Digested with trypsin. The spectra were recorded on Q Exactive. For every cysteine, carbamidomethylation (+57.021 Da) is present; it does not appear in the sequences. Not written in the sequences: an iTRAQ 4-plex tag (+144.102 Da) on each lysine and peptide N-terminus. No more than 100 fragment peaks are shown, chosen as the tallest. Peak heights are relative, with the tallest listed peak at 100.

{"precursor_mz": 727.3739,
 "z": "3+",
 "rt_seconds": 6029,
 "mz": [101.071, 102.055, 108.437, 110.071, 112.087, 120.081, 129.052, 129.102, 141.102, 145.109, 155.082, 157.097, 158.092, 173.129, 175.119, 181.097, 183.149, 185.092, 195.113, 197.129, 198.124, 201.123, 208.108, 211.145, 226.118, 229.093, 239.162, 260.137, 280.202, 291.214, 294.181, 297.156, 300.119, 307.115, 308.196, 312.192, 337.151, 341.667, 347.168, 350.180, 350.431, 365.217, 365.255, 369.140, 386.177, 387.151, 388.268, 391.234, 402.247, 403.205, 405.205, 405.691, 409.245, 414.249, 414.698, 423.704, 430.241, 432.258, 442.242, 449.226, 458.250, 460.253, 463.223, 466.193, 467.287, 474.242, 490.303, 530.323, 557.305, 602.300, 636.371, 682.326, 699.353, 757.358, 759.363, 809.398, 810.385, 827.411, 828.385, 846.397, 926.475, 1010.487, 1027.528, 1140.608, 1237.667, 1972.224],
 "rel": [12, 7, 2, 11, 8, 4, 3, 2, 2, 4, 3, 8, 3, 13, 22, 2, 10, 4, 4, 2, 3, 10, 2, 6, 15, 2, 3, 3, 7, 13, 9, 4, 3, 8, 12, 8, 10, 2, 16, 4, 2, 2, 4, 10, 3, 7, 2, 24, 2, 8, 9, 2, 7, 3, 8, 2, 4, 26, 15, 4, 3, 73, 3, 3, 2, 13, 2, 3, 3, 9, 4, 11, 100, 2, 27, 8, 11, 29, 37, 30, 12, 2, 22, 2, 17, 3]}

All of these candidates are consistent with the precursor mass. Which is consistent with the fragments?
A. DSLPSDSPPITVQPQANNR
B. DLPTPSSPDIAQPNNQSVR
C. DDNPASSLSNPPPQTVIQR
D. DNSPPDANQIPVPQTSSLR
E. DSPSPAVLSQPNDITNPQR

A
Series b and y, matched ions: 17 for A, 2 for B, 2 for C, 2 for D and 4 for E.

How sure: very strong
Matched peaks: 175.119 (y1 +R) | 403.205 (y3 +NN) | 474.242 (y4 +A) | 602.300 (y5 +Q) | 699.353 (y6 +P) | 350.180 (y6++) | 827.411 (y7 +Q) | 926.475 (y8 +V) | 1027.528 (y9 +T) | 1140.608 (y10 +I) | 1237.667 (y11 +P) | 260.137 (b1 +D) | 347.168 (b2 +S) | 460.253 (b3 +L) | 557.305 (b4 +P) | 759.363 (b6 +SD) | 846.397 (b7 +S) | 158.092 (y1-NH3) | 386.177 (y3-NH3) | 682.326 (y6-NH3) | 341.667 (y6-NH3++) | 810.385 (y7-NH3) | 442.242 (b3-H2O) | 828.385 (b7-H2O) | 432.258 (a3) | 157.097 (int PS-CO) | 173.129 (int SL-CO) | 183.149 (int LP-CO) | 185.092 (int PS) | 195.113 (int PP) | 198.124 (int QP-CO) | 201.123 (int SL) | 211.145 (int LP) | 226.118 (int QP) | 229.093 (int NN) | 294.181 (int PIT-H2O) | 297.156 (int PQA) | 300.119 (int PSD) | 308.196 (int PPI) | 312.192 (int PIT) | 387.151 (int PSDS) | 409.245 (int PPIT) | 636.371 (int PPITVQ) | 101.071 (imm. Q) | 112.087 (imm. R-NH3) | 145.109 (cleaved tag)